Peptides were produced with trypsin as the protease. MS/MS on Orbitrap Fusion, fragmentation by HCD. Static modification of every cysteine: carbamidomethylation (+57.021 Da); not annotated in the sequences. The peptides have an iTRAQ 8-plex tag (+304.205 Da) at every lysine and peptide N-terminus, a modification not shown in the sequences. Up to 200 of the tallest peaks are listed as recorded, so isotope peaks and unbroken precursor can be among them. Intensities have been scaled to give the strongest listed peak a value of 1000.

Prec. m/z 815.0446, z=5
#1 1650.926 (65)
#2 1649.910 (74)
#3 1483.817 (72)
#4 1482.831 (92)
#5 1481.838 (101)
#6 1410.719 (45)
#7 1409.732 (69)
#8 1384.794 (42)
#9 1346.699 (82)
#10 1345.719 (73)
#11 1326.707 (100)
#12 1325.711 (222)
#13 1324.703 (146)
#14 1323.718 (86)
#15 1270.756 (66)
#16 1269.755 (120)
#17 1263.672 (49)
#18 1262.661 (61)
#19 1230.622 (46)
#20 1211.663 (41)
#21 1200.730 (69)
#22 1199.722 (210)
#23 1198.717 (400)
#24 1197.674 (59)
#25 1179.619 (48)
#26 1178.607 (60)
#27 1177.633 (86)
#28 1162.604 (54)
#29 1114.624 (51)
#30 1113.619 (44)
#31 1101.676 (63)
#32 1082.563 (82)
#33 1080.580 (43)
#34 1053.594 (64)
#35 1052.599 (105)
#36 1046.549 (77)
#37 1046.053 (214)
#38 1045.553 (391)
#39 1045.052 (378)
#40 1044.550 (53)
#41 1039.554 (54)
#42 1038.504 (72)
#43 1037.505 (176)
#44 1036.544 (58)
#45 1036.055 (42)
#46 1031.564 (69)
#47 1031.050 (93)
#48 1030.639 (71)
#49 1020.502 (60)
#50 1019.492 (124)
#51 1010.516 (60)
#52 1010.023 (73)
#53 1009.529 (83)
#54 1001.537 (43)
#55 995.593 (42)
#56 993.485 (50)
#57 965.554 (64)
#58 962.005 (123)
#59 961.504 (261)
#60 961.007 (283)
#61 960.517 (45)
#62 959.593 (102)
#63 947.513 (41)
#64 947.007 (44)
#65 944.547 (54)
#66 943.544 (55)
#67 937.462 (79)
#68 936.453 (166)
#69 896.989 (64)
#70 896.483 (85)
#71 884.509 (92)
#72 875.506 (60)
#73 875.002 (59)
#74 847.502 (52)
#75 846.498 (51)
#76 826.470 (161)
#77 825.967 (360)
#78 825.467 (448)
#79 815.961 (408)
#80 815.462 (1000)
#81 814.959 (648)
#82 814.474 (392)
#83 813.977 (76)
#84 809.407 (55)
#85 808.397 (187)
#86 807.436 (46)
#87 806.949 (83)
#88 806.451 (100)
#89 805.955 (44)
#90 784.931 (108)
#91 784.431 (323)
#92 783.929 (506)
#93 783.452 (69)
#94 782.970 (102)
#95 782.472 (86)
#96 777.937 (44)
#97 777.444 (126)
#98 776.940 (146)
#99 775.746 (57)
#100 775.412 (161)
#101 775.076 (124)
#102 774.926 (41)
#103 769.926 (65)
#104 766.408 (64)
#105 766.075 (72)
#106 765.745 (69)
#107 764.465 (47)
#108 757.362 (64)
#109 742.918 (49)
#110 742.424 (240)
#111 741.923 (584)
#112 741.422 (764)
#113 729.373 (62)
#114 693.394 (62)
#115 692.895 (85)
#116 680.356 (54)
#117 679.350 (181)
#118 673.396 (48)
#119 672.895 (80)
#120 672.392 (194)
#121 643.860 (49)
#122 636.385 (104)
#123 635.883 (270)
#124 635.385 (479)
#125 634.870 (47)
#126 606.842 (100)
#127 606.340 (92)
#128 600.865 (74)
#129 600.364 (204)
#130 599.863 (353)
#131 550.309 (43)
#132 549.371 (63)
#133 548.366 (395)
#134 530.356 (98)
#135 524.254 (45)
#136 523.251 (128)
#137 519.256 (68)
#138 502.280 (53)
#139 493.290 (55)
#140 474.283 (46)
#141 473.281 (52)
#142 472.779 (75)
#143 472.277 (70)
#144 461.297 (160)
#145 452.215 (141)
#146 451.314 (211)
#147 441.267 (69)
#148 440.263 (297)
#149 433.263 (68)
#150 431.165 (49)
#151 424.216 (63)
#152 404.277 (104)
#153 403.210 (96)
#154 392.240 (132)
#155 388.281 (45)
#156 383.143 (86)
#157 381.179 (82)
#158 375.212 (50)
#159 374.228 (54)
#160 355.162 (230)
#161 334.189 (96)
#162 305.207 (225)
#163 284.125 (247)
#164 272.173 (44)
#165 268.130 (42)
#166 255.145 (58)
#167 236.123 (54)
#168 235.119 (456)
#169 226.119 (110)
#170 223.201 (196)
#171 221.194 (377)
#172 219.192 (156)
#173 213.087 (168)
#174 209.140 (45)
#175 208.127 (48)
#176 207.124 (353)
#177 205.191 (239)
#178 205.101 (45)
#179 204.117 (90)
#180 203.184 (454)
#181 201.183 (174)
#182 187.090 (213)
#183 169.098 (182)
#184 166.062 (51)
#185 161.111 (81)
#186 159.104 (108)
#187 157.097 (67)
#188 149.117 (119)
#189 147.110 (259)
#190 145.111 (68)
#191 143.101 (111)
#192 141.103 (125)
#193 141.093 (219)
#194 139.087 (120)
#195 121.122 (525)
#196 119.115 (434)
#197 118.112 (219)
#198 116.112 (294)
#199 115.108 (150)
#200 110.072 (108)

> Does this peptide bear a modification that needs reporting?
The answer is no.

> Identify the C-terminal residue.
Arginine, i.e. R.

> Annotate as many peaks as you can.
y(2)+ at 272.173 | y(4)+ at 440.263 | y(6)+ at 959.593 | y(7)+ at 1030.639 | y(8)+ at 1101.676 | y(9)+ at 1198.717 | y(9)++ at 599.863 | y(10)+ at 1269.755 | y(10)++ at 635.385 | y(11)+ at 1384.794 | y(11)++ at 692.895 | y(12)+ at 1481.838 | y(12)++ at 741.422 | y(13)++ at 776.940 | y(14)+ at 1649.910 | y(14)++ at 825.467 | y(15)++ at 875.002 | b(1)+ at 392.240 | b(2)+ at 493.290 | b(3)+ at 550.309 | b(4)+ at 679.350 | b(5)+ at 808.397 | b(6)+ at 936.453 | b(7)+ at 1037.505 | b(9)++ at 783.929 | b(11)++ at 896.483 | b(12)++ at 961.007 | b(13)++ at 1009.529 | b(14)++ at 1045.052 | b(16)+++ at 775.076 | y(2)-NH3+ at 255.145 | b(7)-H2O+ at 1019.492 | b(9)-H2O++ at 774.926 | b(14)-H2O++ at 1036.055 | b(14)-NH3++ at 1036.544 | int PA-CO at 141.103 | int PA at 169.098 | int PH-CO at 207.124 | int PD at 213.087 | int PQ at 226.119 | int PH at 235.119 | int APD at 284.125 | int PHV at 334.189 | int PQE at 355.162 | int PAPD at 381.179 | int PAPH at 403.210 | int PQEP at 452.215 | int PAPHV at 502.280 | int PQEPA at 523.251 | int PK at 530.356 | int PKPQE at 884.509 | H immonium at 110.072 | tag reporter at 115.108 | tag reporter at 116.112 | tag reporter at 118.112 | tag reporter at 119.115 | tag reporter at 121.122 | int PH-CO M+1 at 208.127 | int PH M+1 at 236.123 | y(4)+ M+1 at 441.267 | int PQEPA M+1 at 524.254 | y(9)++ M+1 at 600.364 | y(9)++ M+2 at 600.865 | y(10)++ M+1 at 635.883 | y(10)++ M+2 at 636.385 | b(4)+ M+1 at 680.356 | y(11)++ M+1 at 693.394 | y(12)++ M+1 at 741.923 | y(12)++ M+2 at 742.424 | b(16)+++ M+1 at 775.412 | b(16)+++ M+2 at 775.746 | y(13)++ M+1 at 777.444 | b(9)++ M+1 at 784.431 | b(9)++ M+2 at 784.931 | b(5)+ M+1 at 809.407 | y(14)++ M+1 at 825.967 | y(14)++ M+2 at 826.470 | y(15)++ M+1 at 875.506 | b(11)++ M+1 at 896.989 | b(6)+ M+1 at 937.462 | b(12)++ M+1 at 961.504 | b(12)++ M+2 at 962.005 | b(13)++ M+1 at 1010.023 | b(13)++ M+2 at 1010.516 | b(7)-H2O+ M+1 at 1020.502 | b(7)+ M+1 at 1038.504 | b(14)++ M+1 at 1045.553 | b(14)++ M+2 at 1046.053 | b(14)++ M+3 at 1046.549 | y(9)+ M+1 at 1199.722 | y(9)+ M+2 at 1200.730 | y(10)+ M+1 at 1270.756 | y(12)+ M+1 at 1482.831 | y(14)+ M+1 at 1650.926

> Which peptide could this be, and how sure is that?
STGEEQTPKPQEPAPHVPAPDAPAASKPAPR [very strong, 99%]

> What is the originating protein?
Myosin-binding protein H (MYBPH, A0A8D1IK72), residues 70 to 100; number of other genes with the same peptide: 1.

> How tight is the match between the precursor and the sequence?
Calc. m/z 815.0463, error -2.1 ppm.

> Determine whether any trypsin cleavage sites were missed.
There are none.